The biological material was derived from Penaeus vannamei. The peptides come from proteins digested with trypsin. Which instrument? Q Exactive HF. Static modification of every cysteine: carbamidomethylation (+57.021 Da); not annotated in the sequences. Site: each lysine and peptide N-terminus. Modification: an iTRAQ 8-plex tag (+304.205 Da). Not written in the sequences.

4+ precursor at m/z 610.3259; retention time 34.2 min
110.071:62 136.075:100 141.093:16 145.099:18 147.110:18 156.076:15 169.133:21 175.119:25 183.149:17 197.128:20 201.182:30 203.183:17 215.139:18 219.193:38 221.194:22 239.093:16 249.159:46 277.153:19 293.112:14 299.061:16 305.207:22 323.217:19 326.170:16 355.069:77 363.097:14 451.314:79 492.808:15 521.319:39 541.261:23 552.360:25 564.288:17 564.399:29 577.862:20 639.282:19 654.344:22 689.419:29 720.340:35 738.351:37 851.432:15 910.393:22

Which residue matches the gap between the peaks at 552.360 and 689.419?
A gap of 137.059 fits histidine (H), residue mass 137.059.

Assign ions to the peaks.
{"451.314": "y1+", "552.360": "y2+", "689.419": "y3+", "492.808": "y6++", "521.319": "y7++", "577.862": "y8++", "564.288": "b3+", "738.351": "b5+", "851.432": "b6+", "720.340": "b5-H2O+", "363.097": "int(SCD)", "110.071": "immonium H"}

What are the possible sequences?
SGDSSLSCDALGPVVHTK
Chance of being right: 99%
Other candidates: nothing close

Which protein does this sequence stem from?
Dipeptidyl peptidase 1 (C7M84_002197, A0A423TRJ6), residues 57 to 74; number of other genes with the same peptide: 2.